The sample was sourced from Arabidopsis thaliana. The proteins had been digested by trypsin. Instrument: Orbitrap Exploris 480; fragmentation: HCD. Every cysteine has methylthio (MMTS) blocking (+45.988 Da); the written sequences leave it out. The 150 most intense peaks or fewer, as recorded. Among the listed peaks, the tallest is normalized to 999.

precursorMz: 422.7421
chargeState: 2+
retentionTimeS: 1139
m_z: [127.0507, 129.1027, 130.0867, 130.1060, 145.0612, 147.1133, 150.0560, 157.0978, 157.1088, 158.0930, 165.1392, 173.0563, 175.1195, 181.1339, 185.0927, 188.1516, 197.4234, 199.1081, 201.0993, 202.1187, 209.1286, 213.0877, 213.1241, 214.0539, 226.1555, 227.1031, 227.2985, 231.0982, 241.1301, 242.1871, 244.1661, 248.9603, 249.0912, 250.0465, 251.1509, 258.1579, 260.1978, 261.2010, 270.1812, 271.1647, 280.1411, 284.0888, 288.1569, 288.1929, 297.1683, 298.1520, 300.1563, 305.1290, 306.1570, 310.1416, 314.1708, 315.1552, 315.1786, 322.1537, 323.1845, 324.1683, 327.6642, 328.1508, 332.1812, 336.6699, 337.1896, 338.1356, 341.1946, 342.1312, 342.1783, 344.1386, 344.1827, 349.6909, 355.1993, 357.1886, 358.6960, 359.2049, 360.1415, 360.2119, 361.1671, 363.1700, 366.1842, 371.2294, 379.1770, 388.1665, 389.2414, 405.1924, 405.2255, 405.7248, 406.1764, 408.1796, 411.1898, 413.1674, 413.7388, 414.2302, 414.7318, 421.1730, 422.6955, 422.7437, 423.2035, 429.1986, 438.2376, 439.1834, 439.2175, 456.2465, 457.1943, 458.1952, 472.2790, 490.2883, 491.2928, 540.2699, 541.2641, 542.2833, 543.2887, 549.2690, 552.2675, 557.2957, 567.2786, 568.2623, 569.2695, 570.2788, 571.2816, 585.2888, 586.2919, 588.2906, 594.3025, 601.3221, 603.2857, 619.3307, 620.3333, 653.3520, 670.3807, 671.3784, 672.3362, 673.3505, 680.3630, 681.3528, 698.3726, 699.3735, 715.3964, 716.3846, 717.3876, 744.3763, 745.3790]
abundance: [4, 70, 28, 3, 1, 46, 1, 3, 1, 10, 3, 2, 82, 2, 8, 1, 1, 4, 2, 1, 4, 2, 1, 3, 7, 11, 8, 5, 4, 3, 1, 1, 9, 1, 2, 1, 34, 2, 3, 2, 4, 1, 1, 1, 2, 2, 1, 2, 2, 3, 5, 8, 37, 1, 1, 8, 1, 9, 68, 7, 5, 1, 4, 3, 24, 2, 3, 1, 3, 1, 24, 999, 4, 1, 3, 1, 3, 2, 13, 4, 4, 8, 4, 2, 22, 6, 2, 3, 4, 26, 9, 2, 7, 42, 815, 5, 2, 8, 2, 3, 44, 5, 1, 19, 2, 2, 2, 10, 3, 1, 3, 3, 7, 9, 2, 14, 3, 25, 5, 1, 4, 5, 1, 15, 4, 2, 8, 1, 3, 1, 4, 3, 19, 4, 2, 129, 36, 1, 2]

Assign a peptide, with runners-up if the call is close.
KPETEIK
Reliability: 98%
Next best: none in contention

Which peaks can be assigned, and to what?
[(716.3846, "y6"), (129.1027, "y1-H2O"), (147.1133, "y1"), (457.1943, "internal PETE"), (422.7437, "prec++"), (717.3876, "y6 M+1"), (260.1978, "y2"), (130.0867, "y1-NH3"), (414.2302, "prec-NH3++"), (585.2888, "b5"), (358.6960, "y6++"), (490.2883, "y4"), (698.3726, "b6"), (619.3307, "y5"), (570.2788, "internal PETEI"), (568.2623, "b5-NH3"), (414.7318, "prec-NH3++ M+1"), (328.1508, "internal PET"), (670.3807, "a6"), (567.2786, "b5-H2O"), (226.1555, "b2"), (337.1896, "b3-H2O"), (586.2919, "b5 M+1"), (458.1952, "internal PETE M+1"), (601.3221, "y5-H2O"), (209.1286, "b2-NH3"), (389.2414, "y3"), (413.7388, "prec-H2O++"), (680.3630, "b6-H2O"), (699.3735, "b6 M+1"), (620.3333, "y5 M+1"), (360.1415, "internal ETE"), (344.1827, "internal TEI"), (355.1993, "b3"), (342.1312, "internal ETE-H2O"), (571.2816, "internal PETEI M+1"), (130.1060, "y1-H2O M+1"), (456.2465, "b4"), (242.1871, "y2-H2O"), (681.3528, "b6-NH3"), (310.1416, "internal PET-H2O"), (557.2957, "a5"), (491.2928, "y4 M+1"), (371.2294, "y3-H2O"), (261.2010, "y2 M+1"), (438.2376, "b4-H2O"), (569.2695, "b5-NH3 M+1"), (439.2175, "b4-NH3"), (349.6909, "b6++"), (671.3784, "a6 M+1"), (472.2790, "y4-H2O")]

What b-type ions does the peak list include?
b2, b3, b4, b5 and b6.

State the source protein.
Expressed protein (At2g36930, Q9SJL4), residues 38 to 44; number of other genes with the same peptide: 3.

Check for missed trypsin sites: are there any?
Zero missed sites.

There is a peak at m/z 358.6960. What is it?
The ion y6++ gives the peak at m/z 358.6960; it corresponds to the last 6 residues (PETEIK), charge 2+.